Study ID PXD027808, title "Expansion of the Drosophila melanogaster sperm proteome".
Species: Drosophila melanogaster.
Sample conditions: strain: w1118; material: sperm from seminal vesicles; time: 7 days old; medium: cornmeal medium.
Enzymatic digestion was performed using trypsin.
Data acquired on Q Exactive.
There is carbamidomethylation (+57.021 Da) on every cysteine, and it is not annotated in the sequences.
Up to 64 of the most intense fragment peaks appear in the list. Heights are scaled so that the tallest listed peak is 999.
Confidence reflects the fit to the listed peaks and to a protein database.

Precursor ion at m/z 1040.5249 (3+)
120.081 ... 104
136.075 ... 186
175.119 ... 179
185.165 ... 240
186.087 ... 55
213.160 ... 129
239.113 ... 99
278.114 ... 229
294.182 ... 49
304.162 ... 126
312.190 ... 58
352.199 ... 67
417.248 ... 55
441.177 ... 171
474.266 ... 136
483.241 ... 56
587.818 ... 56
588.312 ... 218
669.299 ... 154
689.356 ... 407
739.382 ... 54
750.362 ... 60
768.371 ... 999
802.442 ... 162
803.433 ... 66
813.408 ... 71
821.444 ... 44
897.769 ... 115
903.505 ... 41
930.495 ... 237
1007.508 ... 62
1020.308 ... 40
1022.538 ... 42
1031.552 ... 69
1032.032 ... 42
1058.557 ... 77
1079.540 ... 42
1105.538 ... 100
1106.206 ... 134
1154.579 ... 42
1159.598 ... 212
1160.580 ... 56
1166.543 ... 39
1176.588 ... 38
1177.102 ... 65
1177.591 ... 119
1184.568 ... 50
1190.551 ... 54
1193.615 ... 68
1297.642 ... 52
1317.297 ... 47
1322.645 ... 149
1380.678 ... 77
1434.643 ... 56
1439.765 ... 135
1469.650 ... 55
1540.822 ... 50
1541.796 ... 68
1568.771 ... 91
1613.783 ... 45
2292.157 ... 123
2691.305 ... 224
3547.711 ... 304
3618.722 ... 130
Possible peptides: {"THLMDAVPLTLGQEFSGYTQQLTNGLER": "99%"}
PTMs: none
Molecular formula: C136H215N37O45S
Calculated monoisotopic mass: 3118.5393 Da
Error: +4.3 ppm
Backbone bonds with an ion: 18 of 27
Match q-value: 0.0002
Residues whose order the peaks leave open: T1-H2, D5-A6, P8-T10, L11-E14, F15-G17
Peaks accounted for: b7 at 768.371 | y6 at 689.356 | y8 at 930.495 | y5 at 588.312 | y10 at 1159.598 | Imm-Y at 136.075 | y1 at 175.119 | y7 at 802.442 | b6 at 669.299 | y11 at 1322.645 | y4 at 474.266 | y2 at 304.162 | Imm-F at 120.081 | b2 at 239.113 | y9 at 1058.557 | b3 at 352.199 | b7-H2O at 750.362 | internal PLT at 312.190 | b11-H2O++ at 587.818 | b4 at 483.241 | y3 at 417.248 | internal GQ at 186.087 | internal PLT-H2O at 294.182 | y14 at 1613.783 | b10 at 1079.540 | y21++ at 1176.588